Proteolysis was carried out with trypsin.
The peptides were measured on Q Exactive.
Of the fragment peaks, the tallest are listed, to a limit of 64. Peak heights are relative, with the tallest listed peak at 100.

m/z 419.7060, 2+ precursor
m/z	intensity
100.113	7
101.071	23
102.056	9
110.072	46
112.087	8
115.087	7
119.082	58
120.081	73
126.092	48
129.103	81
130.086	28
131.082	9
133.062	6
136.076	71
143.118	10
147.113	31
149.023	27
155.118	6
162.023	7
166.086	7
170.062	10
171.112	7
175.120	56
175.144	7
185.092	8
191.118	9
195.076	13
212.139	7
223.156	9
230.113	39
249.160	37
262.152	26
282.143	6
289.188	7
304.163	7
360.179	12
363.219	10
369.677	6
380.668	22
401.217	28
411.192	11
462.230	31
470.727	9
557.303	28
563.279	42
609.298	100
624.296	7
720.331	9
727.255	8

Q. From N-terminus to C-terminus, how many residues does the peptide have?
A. 7 amino acid residues.

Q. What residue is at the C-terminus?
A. R (arginine).

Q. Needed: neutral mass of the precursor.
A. 837.397 Da, found by subtracting 1.00728 from the m/z and multiplying the difference by 2.

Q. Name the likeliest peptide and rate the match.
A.
* TQFAESR (0.90)

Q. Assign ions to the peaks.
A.
* 175.120 = y1
* 262.152 = y2
* 462.230 = y4
* 609.298 = y5
* 230.113 = b2
* 720.331 = y6-17
* 360.179 = y6-18^2
* 411.192 = parent-17^2
* 101.071 = immonium Q
* 102.056 = immonium E
* 112.087 = immonium R-17
* 120.081 = immonium F

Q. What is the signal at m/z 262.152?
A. The peak at m/z 262.152 is y2: the last 2 residues (SR), charge 1+.

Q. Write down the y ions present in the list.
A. y1, y2, y4 and y5.

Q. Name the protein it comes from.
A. Dystonin (Dst, Q91ZU6), residues 7303 to 7309.